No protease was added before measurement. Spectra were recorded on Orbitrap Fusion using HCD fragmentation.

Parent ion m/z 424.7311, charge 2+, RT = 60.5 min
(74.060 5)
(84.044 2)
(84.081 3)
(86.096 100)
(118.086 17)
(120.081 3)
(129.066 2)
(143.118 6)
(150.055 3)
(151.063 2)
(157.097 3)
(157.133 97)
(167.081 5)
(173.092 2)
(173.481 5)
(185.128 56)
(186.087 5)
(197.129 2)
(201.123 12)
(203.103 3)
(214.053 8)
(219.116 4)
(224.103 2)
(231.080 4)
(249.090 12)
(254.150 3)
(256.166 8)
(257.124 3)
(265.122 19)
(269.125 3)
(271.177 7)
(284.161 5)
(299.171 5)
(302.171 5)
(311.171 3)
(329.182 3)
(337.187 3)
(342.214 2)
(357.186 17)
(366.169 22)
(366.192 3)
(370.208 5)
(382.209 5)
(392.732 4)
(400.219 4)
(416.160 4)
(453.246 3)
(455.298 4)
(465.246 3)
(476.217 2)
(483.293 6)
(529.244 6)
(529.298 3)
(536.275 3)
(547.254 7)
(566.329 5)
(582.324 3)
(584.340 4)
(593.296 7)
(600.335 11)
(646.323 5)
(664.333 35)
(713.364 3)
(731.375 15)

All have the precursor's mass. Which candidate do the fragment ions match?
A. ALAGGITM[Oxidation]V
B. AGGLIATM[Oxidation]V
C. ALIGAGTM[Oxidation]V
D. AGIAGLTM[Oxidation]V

Best fit: A

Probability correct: 99%
Ion assignments: 118.086 y1, 265.122 y2, 366.169 y3, 536.275 y5, 593.296 y6, 664.333 y7, 185.128 b2, 256.166 b3, 370.208 b5, 483.293 b6, 584.340 b7, 731.375 b8, 201.123 y2-CH4SO, 302.171 y3-CH4SO, 529.298 y6-CH4SO, 600.335 y7-CH4SO, 646.323 y7-H2O, 566.329 b7-H2O, 713.364 b8-H2O, 157.133 a2, 342.214 a5, 455.298 a6, 392.732 parent-CH4SO++, 129.066 internal AG, 186.087 internal AGG, 231.080 internal TM[Oxidation]-H2O, 249.090 internal TM[Oxidation], 299.171 internal LAGG, 329.182 internal GGIT, 74.060 T immonium, 86.096 L/I immonium